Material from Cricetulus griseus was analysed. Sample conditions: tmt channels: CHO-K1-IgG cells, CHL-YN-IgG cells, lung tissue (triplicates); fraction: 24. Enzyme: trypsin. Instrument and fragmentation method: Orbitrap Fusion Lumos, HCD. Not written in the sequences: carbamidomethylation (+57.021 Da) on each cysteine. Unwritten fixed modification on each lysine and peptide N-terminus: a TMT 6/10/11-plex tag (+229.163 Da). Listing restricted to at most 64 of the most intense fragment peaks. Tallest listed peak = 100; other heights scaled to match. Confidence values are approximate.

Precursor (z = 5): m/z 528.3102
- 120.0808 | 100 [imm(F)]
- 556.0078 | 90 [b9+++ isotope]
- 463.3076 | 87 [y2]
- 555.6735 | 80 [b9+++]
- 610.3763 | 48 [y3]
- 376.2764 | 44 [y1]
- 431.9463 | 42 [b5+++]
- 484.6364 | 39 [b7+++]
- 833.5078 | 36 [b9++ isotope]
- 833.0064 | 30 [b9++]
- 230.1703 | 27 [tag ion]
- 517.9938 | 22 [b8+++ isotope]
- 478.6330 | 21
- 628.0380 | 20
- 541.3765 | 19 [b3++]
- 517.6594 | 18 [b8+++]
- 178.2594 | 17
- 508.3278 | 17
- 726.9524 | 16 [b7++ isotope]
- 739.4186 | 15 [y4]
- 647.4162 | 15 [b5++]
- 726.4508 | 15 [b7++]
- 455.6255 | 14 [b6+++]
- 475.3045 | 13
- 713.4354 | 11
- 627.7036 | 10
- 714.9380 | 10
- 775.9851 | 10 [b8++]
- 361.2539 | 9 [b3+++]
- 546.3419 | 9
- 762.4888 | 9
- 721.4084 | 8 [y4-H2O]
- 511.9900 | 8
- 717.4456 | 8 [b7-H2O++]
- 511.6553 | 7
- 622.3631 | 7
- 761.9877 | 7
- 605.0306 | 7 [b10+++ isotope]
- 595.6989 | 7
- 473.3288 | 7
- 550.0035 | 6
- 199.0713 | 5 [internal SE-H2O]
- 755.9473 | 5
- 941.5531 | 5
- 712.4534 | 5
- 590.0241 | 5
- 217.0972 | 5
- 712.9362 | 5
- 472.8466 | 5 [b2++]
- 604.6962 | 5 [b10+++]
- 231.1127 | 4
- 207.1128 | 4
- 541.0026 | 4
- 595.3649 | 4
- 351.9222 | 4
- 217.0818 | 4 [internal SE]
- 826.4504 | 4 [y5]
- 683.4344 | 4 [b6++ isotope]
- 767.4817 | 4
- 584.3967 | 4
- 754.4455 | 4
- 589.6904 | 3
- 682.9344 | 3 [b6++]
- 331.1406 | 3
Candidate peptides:
1) KKHPDASVNFSEFSK 0.99
Precursor error: +1.8 ppm; Matched intensity: 77%; Observed mass: 2636.515 Da